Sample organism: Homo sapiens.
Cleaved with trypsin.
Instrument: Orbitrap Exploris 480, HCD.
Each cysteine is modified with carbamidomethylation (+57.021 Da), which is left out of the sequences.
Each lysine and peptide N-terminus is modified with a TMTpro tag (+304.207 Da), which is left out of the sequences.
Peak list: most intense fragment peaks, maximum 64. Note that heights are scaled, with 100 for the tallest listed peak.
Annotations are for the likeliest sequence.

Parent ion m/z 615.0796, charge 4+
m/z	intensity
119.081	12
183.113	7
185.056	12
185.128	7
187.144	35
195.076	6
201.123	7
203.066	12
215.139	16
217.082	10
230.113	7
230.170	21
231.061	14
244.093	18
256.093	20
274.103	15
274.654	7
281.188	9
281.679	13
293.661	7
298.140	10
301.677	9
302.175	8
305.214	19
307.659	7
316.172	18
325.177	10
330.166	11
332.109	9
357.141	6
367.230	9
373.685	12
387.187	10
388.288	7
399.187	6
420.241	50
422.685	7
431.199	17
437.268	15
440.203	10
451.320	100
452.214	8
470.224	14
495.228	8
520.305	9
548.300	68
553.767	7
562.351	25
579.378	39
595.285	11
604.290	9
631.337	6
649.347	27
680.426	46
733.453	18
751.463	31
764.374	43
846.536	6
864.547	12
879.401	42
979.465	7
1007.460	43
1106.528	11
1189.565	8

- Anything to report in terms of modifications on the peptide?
  Nope.

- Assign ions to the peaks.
  451.320 is y(1); 579.378 is y(2); 680.426 is y(3); 751.463 is y(4); 864.547 is y(5); 420.241 is b(1); 548.300 is b(2); 649.347 is b(3); 764.374 is b(4); 879.401 is b(5); 1007.460 is b(6); 1106.528 is b(7); 562.351 is y(2)-NH3; 281.679 is y(2)-NH3 2+; 733.453 is y(4)-H2O; 367.230 is y(4)-H2O 2+; 846.536 is y(5)-H2O; 631.337 is b(3)-H2O; 1189.565 is b(8)-H2O; 520.305 is a(2); 979.465 is a(6); 183.113 is int. VT-H2O; 185.056 is int. DS-H2O; 185.128 is int. AL; 187.144 is int. TI-CO; 201.123 is int. VT; 203.066 is int. DS; 215.139 is int. TI; 217.082 is int. TD; 230.113 is int. QT; 231.061 is int. DD; 244.093 is int. DQ; 256.093 is int. DSA-H2O; 274.103 is int. DSA; 330.166 is int. TID; 332.109 is int. TDD; 387.187 is int. IDSA; 305.214 is intact tag

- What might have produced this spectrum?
  DQTDDQVTIDSALATQK (confidence 0.99)

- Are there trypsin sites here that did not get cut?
  No.

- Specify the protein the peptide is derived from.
  Isocitrate dehydrogenase [NADP], mitochondrial (IDH2, P48735), residues 90 to 106.

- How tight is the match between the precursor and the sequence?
  The calculated value is m/z 615.0796, and the resulting error is +0.1 ppm.